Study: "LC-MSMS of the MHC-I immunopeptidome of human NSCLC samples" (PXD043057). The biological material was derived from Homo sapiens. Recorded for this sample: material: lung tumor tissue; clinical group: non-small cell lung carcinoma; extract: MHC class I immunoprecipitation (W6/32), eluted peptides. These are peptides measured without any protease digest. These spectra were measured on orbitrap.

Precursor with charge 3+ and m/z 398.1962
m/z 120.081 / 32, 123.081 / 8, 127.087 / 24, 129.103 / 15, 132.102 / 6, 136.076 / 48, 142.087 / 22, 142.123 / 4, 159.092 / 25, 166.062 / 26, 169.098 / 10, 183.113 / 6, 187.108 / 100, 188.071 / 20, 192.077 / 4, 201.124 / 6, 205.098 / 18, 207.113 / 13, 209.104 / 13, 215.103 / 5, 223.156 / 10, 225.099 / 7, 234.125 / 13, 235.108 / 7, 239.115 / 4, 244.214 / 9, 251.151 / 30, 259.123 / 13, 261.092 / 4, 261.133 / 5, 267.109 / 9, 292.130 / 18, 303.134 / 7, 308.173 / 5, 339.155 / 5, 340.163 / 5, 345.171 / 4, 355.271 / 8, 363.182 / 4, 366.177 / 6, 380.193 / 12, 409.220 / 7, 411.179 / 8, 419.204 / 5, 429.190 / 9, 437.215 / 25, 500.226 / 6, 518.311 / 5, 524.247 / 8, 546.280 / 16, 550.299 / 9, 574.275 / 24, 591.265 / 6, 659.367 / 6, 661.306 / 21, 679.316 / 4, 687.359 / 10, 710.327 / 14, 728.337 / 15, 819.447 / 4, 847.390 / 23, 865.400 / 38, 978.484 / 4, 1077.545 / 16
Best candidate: DVIHEVAHSW, probability 0.99
Elemental formula: C54H77N15O16 | Theoretical neutral mass: 1191.5673 Da | Error: -0.4 ppm | Backbone bonds with an ion: 8 of 9 | From protein: Aminopeptidase RNPEPL1 (RNPEPL1, Q9HAU8) | Protein positions: 350-359 | Organism: Homo sapiens | Stretches of unproven order: E5-V6
What each peak is: 159.092: W immonium; 187.108: a2; 205.098: y1; 215.103: b2; 292.130: y2; 308.173: int. VAH; 366.177: int. HEV; 380.193: int. IHE; 411.179: y3-H2O; 429.190: y3; 437.215: int. HEVA; 500.226: y4; 710.327: y6-H2O; 728.337: y6; 847.390: y7-H2O; 865.400: y7; 978.484: y8; 1077.545: y9